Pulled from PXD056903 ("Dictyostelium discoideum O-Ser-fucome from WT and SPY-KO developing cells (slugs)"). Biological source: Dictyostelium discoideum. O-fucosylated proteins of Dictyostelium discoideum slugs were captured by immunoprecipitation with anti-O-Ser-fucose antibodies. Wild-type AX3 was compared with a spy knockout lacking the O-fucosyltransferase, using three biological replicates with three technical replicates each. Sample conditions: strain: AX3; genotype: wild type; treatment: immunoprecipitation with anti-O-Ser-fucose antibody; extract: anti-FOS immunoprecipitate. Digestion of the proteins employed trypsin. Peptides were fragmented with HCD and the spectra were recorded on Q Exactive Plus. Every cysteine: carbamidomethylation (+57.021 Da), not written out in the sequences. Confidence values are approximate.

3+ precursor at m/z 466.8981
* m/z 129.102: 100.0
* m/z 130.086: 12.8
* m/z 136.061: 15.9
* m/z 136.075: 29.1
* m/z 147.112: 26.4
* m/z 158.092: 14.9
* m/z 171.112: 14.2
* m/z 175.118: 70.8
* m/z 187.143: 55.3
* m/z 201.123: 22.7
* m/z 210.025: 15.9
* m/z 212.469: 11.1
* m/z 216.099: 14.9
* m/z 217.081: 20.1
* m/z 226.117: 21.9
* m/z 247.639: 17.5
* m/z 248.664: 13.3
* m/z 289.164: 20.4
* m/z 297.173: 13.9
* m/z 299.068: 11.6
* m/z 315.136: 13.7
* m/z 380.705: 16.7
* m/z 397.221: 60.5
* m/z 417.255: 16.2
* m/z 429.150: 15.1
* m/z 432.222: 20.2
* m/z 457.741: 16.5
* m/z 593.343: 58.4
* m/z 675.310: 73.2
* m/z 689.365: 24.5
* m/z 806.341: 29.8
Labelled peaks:
* 175.118 = y1 +R
* 432.222 = y3 +QE
* 675.310 = y5 +NE
* 806.341 = y6 +M
* 397.221 = b4
* 247.639 = b5^2+ +P
* 593.343 = b6 +V
* 297.173 = b6^2+
* 158.092 = y1-NH3
* 226.117 = b2-NH3
Candidate sequences:
- NKGPPVMNEQER: 99%
Elemental formula: C57H95N19O20S
Monoisotopic mass: 1397.6721 Da
Intensity explained: 44%
Backbone bonds with an ion: 6 of 11
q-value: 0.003
Protein: Ethanolamine-phosphate cytidylyltransferase (pctA, Q55BZ4)
Residues: 52-63
Order taken from the database: N1-P4, N8-E9, Q10-E11